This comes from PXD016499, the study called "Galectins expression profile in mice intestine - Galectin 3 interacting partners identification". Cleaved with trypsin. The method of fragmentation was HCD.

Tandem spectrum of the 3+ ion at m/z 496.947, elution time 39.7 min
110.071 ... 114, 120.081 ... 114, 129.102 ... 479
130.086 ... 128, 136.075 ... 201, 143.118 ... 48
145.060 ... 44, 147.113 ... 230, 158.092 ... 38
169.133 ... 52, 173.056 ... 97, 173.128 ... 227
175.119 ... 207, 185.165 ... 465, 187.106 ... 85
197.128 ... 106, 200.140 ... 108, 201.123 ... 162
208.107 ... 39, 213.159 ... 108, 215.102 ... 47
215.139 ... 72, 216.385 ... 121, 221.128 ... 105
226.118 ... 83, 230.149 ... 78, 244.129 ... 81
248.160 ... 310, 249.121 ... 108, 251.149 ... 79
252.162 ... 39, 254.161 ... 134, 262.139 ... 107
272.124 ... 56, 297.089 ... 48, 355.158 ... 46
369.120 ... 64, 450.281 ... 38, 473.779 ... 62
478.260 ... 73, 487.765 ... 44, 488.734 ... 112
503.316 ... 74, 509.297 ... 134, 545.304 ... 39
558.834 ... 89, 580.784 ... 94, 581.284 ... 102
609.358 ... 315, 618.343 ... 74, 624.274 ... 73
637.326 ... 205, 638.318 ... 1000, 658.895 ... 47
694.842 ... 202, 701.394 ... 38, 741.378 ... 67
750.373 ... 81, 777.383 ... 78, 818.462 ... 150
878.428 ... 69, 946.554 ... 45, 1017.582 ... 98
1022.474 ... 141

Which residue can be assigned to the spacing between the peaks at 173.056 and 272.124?
The two peaks differ by 99.068; this matches valine (V), residue mass 99.068.

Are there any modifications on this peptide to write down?
No, none to report.

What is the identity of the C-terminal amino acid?
Lysine (K)

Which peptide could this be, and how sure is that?
DGVTVAKSIDLKDK, probability 99%

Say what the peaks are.
129.102 is y1-H2O, 130.086 is y1-NH3, 145.060 is a2, 147.113 is y1, 173.056 is b2, 187.106 is y3-NH3^2, 244.129 is a3, 252.162 is y4^2, 262.139 is y2, 272.124 is b3, 355.158 is b4-H2O, 473.779 is y8^2, 503.316 is y4, 509.297 is y9^2, 558.834 is y10^2, 609.358 is y11^2, 618.343 is y5, 658.895 is y12^2, 741.378 is b8-NH3, 818.462 is y7, 946.554 is y8, 1017.582 is y9